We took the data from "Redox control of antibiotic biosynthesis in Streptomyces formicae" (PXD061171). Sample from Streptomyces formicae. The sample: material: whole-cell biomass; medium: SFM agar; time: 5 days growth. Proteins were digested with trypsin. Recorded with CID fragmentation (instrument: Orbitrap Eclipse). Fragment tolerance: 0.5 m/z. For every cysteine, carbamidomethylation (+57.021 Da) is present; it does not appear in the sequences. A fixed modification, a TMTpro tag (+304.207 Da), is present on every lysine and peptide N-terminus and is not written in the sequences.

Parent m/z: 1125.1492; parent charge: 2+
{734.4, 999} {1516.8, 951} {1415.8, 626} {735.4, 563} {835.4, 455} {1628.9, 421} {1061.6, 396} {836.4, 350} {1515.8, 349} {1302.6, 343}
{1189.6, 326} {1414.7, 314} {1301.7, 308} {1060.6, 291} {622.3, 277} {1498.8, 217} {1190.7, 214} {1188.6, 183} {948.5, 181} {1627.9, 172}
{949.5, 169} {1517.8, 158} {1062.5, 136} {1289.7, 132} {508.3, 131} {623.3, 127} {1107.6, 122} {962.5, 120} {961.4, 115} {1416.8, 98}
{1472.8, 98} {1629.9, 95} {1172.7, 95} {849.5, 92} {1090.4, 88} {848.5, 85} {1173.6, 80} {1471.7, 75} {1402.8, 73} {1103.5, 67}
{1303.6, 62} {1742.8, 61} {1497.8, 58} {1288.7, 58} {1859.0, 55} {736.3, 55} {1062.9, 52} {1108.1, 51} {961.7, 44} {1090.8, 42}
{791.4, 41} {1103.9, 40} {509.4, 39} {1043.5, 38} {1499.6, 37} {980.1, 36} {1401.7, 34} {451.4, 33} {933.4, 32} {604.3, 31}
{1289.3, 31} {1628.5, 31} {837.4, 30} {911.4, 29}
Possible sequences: {"STEPELVQLLTPEGK": "secure"}
Modified residues: only the fixed ones | Chemical formula: C88[13C]14H171N19[15N]4O32 | Calculated mass: 2248.2812 Da | Backbone bonds with an ion: 10 of 14 | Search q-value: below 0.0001 | Taxon: Streptomyces formicae
Peak labels: y1 = 451.4 | y2 = 508.3 | y2 M+1 = 509.4 | b3-H2O = 604.3 | b3 = 622.3 | b3 M+1 = 623.3 | y4 = 734.4 | y4 M+1 = 735.4 | y5 = 835.4 | b5 = 848.5 | a6 = 933.4 | y6 = 948.5 | b6 = 961.4 | b7 = 1060.6 | y7 = 1061.6 | y7 M+1 = 1062.5 | y8-NH3 = 1172.7 | y8-NH3 M+1 = 1173.6 | b8 = 1188.6 | y8 = 1189.6 | y8 M+1 = 1190.7 | y9 = 1288.7 | b9 = 1301.7 | y10 = 1401.7 | b10 = 1414.7 | b11-H2O = 1497.8 | b11-NH3 = 1498.8 | b11-NH3 M+1 = 1499.6 | b11 = 1515.8 | y12 = 1627.9